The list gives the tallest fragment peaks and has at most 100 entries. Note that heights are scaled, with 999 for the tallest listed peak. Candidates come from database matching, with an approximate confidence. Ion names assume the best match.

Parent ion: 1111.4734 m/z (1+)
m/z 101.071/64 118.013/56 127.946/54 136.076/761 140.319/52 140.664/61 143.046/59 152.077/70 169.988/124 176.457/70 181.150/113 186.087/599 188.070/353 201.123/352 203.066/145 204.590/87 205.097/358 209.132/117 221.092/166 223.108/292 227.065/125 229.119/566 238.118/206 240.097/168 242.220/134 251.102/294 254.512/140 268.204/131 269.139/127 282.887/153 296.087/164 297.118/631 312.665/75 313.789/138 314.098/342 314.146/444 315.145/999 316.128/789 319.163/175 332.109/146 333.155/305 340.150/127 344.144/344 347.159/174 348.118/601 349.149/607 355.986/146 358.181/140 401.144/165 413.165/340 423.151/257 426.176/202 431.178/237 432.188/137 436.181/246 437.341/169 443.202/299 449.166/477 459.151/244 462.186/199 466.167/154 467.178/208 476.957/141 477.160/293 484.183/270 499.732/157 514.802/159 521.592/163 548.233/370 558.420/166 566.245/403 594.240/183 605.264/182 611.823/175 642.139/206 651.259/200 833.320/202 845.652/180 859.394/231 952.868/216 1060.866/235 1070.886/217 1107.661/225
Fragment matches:
205.097 → y1
333.155 → y2
229.119 → b2
344.144 → b3
431.178 → b4
594.240 → b5
651.259 → b6
315.145 → y2-H2O
443.202 → y3-H2O
413.165 → b4-H2O
201.123 → a2
566.245 → a5
101.071 → imm. Q
136.076 → imm. Y
Assignment: VEDSYGQQW
Chance of being right: 0.99
Mods: none
Molecular formula: C49H66N12O18
Theoretical neutral mass: 1110.4618 Da
Mass error: +3.9 ppm
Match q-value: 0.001
Source protein: Sodium/potassium-transporting ATPase subunit alpha-1 (ATP1A1, P05023)
Protein positions: 898-906
Protein's organism: Homo sapiens
Observed mass: 1110.466 Da

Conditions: Species of origin: Homo sapiens. The sample: strain: C8166; material: T cell line cells; treatment: HIV-1 IIIB infection; extract: HLA class I-bound peptides (W6/32 immunoprecipitation). These peptides were analyzed without prior protease digestion. Acquired on Orbitrap Fusion Lumos.